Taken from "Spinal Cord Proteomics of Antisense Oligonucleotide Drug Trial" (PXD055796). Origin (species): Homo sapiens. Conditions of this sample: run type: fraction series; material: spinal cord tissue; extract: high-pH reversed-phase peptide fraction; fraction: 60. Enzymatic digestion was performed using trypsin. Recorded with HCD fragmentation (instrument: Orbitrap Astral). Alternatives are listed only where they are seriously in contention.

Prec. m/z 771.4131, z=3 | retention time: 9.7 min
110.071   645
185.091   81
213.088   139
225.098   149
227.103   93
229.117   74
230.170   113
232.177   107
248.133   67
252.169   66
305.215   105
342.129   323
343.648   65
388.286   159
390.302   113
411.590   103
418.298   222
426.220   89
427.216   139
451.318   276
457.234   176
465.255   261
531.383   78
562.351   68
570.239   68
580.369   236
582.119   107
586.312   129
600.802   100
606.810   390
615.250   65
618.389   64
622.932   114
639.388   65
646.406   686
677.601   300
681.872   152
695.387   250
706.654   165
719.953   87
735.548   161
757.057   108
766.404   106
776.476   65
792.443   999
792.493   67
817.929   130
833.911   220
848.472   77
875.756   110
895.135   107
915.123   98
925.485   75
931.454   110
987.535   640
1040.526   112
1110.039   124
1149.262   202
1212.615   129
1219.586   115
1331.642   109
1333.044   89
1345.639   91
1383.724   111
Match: [TMTpro]-LLDPEDIS[Dehydrated]VDHPDEK[TMTpro]
Match confidence: 55%
Competing matches: [TMTpro]-LLDPEDISVD[Dehydrated]HPDEK[TMTpro] (35%)
Localization is not certain.
Protein's organism: Homo sapiens
Measured neutral mass: 2311.217 Da
Matched peaks for the leading candidate: y1 451.318 | y2 580.369 | y3 695.387 | y4 792.443 | y5++ 465.255 | y8 1212.615 | y8++ 606.810 | y12++ 833.911 | b1 418.298 | b2 531.383 | b3 646.406 | b6 987.535 | b10 1383.724 | b14++ 931.454 | y2-H2O 562.351 | a1 390.302 | internal DP-CO 185.091 | internal DP 213.088 | internal PE 227.103 | internal LD 229.117 | internal DPE 342.129 | imm. H 110.071 | cleaved tag 305.215